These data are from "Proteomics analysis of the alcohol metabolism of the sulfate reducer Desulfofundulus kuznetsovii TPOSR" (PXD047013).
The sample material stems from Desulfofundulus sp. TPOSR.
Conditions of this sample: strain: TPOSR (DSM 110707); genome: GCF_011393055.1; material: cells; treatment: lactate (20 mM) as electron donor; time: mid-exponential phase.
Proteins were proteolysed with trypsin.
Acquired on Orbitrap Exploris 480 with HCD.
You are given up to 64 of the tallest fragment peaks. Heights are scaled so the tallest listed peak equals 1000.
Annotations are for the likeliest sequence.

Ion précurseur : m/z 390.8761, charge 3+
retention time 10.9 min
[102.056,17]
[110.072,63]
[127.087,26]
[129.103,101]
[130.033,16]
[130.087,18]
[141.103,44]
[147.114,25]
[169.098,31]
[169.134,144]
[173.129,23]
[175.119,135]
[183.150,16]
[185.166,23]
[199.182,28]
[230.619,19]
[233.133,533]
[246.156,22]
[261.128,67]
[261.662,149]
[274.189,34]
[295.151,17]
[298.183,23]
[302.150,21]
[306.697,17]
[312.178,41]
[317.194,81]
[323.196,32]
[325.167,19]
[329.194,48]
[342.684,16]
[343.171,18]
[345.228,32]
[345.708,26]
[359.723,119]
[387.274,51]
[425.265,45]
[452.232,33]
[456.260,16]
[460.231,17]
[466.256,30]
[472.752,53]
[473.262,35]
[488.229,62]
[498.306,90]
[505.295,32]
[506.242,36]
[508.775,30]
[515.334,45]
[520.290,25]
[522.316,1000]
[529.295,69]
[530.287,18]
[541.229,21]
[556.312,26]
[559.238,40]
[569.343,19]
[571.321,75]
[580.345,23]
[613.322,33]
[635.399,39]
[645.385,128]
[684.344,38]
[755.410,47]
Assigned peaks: 175.119 -> y1 | 274.189 -> y2 | 387.274 -> y3 | 515.334 -> y4 | 306.697 -> y5²⁺ | 559.238 -> b5 | 498.306 -> y4-NH3 | 298.183 -> y5-NH3²⁺ | 541.229 -> b5-H2O | 102.056 -> E immonium
Best match: KEEDGPQIVR [90%]
Modifications: none; Formula: C49H83N15O18; Error: +2.1 ppm; Bond coverage: 5 of 9; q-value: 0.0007; Measured neutral mass: 1169.606 Da